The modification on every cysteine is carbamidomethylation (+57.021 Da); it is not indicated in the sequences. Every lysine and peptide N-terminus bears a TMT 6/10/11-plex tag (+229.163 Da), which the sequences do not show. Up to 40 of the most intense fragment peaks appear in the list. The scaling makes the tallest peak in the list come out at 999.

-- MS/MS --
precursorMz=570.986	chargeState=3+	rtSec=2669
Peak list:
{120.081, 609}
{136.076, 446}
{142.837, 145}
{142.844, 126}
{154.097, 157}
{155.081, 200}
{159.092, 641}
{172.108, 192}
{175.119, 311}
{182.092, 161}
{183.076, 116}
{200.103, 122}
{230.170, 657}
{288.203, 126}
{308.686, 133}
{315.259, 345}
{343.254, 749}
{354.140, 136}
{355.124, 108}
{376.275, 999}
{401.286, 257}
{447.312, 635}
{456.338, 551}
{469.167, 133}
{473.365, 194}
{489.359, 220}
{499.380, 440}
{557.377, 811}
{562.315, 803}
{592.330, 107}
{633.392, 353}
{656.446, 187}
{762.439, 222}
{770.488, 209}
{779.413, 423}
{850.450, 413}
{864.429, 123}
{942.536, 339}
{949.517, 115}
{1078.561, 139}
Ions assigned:
ion	m/z
y1 +K	376.28
y2 +A	447.31
y3 +W	633.39
y4 +E	762.44
b5	779.41
b6 +A	850.45
b7 +V	949.52
b8 +E	1078.56
y3-NH3(2+)	308.69
immonium Y	136.08
immonium W	159.09
intact tag	230.17
Likeliest peptide: YTGLDAVEWAK
ID confidence: 0.99
Competing matches: none found
PTMs: only the fixed ones; Elemental formula: C74[13C]8H125N15[15N]2O22; Theoretical neutral mass: 1709.9394 Da; Bonds covered: 6 of 10; Organism: Oceanidesulfovibrio marinus; Measured neutral mass: 1709.936 Da

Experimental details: Biological source: Oceanidesulfovibrio marinus. Protein cleavage by trypsin. Note that the data were acquired on Q Exactive Plus with HCD fragmentation.